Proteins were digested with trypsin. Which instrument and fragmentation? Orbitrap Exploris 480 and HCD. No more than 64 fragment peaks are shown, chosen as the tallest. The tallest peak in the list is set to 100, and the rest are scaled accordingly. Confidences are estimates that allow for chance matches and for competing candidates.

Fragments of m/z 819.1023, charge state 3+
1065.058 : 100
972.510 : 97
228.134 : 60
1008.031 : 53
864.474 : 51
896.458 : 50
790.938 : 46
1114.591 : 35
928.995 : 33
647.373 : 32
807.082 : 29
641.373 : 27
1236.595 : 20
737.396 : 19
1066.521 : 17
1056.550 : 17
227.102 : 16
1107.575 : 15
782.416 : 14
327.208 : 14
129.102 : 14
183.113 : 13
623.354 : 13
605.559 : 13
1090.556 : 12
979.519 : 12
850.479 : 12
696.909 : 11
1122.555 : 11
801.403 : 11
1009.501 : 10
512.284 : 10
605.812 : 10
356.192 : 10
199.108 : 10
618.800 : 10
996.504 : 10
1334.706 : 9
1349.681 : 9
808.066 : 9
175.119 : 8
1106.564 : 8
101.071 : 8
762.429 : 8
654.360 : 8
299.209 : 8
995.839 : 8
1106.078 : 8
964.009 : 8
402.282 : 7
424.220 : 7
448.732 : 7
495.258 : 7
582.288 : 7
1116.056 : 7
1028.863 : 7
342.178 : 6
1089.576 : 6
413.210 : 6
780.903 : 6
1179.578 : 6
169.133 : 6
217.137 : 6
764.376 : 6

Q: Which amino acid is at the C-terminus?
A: R = arginine.

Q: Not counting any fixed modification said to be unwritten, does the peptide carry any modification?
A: No reportable modification.

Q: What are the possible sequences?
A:
1. GAVVNASEFGMVPGVRKDQGPALR (99%)

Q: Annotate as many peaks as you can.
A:
1065.058 → y20^2
972.510 → y18^2
228.134 → b3
1008.031 → y19^2
864.474 → y16^2
790.938 → y15^2
1114.591 → y21^2
928.995 → y17^2
647.373 → y12^2
641.373 → y6
696.909 → y13^2
512.284 → b6
175.119 → y1
101.071 → a2
762.429 → y14^2
1106.078 → y21-NH3^2
424.220 → b5-NH3
495.258 → b6-NH3
582.288 → b7-NH3

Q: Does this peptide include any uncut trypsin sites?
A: 2, after R16 and K17.

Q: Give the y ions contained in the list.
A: y1, y6, y12, y13, y14, y15, y16, y17, y18, y19, y20 and y21.

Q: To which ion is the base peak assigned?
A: Ion: y20^2. m/z: 1065.058. Corresponds to the last 20 residues (NASEFGMVPGVRKDQGPALR), charge 2+.

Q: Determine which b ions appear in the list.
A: b3 and b6.